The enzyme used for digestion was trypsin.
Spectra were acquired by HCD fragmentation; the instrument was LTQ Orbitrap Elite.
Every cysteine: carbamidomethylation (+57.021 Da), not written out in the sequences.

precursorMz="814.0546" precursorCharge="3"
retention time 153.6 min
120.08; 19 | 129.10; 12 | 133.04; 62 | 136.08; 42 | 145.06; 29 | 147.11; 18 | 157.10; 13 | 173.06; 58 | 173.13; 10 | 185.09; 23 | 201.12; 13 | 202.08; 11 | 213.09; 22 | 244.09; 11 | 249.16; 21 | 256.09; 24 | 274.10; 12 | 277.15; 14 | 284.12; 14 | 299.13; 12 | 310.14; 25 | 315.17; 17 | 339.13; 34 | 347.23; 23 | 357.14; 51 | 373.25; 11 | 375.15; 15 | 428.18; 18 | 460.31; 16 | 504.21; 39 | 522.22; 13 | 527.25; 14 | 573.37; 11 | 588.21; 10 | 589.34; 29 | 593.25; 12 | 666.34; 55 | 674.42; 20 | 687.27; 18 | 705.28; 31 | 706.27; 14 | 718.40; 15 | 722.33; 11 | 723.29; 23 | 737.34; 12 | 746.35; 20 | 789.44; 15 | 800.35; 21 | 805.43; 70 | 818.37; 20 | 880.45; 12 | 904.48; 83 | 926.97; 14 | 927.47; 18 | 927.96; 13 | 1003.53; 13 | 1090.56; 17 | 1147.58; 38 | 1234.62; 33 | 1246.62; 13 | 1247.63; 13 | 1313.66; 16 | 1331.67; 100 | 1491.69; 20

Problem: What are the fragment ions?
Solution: 147.11 y1, 347.23 y3, 460.31 y4, 718.40 y6, 805.43 y7, 1090.56 y10, 1147.58 y11, 1234.62 y12, 1331.67 y13, 666.34 y13²⁺, 1491.69 y14, 746.35 y14²⁺, 173.06 b1, 274.10 b2, 375.15 b3, 522.22 b4, 723.29 b6, 129.10 y1-H2O, 1313.66 y13-H2O, 737.34 y14-H2O²⁺, 256.09 b2-H2O, 357.14 b3-H2O, 504.21 b4-H2O, 705.28 b6-H2O, 706.27 b6-NH3, 818.37 b7-H2O, 145.06 a1, 157.10 internal-PS-CO, 173.13 internal-SL-CO, 185.09 internal-PS, 201.12 internal-SL, 202.08 internal-NS, 244.09 internal-GGE, 299.13 internal-PSGG, 315.17 internal-NSL, 428.18 internal-PSGGE, 527.25 internal-PSGGEV, 120.08 imm(F), 133.04 imm(C(cam))

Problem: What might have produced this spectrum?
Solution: (+43.01)-ETTFNSLLCPSGGEVSEELSLK
Probability: 0.90

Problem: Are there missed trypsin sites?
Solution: There are none.